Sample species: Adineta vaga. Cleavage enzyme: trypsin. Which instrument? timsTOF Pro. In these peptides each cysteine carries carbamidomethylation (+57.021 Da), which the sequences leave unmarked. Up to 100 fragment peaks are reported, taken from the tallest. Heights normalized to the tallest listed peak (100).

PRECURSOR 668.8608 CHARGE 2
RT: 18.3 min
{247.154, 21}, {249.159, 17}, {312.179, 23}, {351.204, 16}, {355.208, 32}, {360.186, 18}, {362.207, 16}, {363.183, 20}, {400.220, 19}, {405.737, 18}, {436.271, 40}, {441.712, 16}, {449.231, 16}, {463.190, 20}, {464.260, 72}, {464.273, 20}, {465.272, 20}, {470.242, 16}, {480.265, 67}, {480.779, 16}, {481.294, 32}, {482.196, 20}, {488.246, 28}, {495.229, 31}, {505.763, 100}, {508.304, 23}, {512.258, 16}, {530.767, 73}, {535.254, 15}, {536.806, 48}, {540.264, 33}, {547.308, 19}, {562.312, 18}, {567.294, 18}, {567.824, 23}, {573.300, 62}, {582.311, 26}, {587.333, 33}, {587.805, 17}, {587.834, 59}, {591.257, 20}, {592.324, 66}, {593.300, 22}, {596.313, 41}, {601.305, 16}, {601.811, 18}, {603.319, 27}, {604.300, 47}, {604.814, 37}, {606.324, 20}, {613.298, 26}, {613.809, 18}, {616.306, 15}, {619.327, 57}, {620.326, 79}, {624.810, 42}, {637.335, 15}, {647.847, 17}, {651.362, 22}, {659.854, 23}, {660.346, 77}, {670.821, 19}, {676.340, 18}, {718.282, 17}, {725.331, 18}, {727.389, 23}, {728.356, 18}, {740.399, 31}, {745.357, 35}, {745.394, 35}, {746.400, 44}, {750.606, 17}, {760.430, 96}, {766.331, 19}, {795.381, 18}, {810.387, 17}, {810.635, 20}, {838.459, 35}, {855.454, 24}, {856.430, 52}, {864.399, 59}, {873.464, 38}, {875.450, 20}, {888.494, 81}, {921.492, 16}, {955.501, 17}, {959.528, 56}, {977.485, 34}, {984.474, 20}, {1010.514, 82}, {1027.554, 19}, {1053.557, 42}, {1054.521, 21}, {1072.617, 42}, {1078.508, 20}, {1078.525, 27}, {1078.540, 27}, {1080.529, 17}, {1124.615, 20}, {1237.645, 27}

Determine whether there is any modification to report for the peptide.
Nope.

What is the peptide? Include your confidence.
VNIHQFVTNHK, 99%

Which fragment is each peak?
b4 = 464.260, y8(2+) = 505.763, y9(2+) = 562.312, b5 = 592.324, y10(2+) = 619.327, prec-H2O(2+) = 659.854, prec-NH3(2+) = 660.346, y6-H2O = 727.389, y6 = 745.394, b7 = 838.459, y7-H2O = 855.454, y7-NH3 = 856.430, y7 = 873.464, b8-H2O = 921.492, y8 = 1010.514, b9 = 1053.557, y10 = 1237.645

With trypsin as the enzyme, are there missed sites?
The peptide contains none.

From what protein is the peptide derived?
AIG1-like protein (B3G4J0), residues 476 to 486.

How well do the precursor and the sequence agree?
m/z (calc) = 668.8597; error = +1.7 ppm.